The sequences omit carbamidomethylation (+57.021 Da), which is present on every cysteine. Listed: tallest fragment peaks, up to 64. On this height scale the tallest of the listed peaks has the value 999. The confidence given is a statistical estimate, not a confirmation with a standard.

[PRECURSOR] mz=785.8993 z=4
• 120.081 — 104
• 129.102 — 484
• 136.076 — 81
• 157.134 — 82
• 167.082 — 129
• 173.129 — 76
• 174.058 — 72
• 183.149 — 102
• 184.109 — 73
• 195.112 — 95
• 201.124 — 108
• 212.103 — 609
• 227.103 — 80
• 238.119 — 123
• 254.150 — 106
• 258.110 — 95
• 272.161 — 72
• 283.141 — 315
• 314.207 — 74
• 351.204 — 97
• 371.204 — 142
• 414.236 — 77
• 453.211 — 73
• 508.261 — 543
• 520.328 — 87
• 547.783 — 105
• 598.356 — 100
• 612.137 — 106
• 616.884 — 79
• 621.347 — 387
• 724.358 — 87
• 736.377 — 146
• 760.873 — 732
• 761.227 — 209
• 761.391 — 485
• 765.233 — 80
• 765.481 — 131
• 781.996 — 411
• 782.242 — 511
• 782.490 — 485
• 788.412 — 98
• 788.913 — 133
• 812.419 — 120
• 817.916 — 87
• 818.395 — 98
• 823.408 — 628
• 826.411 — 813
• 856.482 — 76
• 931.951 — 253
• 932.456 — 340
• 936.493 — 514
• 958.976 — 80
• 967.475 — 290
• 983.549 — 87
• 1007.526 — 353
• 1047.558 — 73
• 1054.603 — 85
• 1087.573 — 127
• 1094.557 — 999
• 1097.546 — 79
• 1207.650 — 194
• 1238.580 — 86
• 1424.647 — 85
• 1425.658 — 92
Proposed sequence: KVADALTNAVAHVDDMPNALSALSDLHAH[Oxidation]K
Confidence in the match: favoured, 70%
Alternative assignments: other, outside chance, 30%
Observed mass: 3139.568 Da
Fragment assignments: y1-H2O 129.10 | internal-LS-CO 173.13 | internal-PN-CO 184.11 | internal-LS 201.12 | internal-PN 212.10 | internal-ALS-H2O 254.15 | internal-ADA 258.11 | internal-ALS 272.16 | y2-NH3 283.14 | y3 371.20 | b4 414.24 | internal-SDLH 453.21 | y4 508.26 | y10++ 547.78 | b6 598.36 | y5 621.35 | y6 736.38 | y7 823.41 | b16++ 826.41 | b18++ 931.95 | b18++ 13C 932.46 | y8 936.49 | b19-NH3++ 958.98 | b19++ 967.48 | b10 983.55 | y9 1007.53 | b11 1054.60 | y10 1094.56 | y11 1207.65

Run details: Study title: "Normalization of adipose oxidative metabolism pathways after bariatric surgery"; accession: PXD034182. Sample: Homo sapiens. Recorded for this sample: material: subcutaneous abdominal adipose tissue; clinical group: morbid obesity; time: baseline (at surgery). Peptides were produced with trypsin as the protease. Instrument used: Q Exactive HF. Fragmentation used: HCD.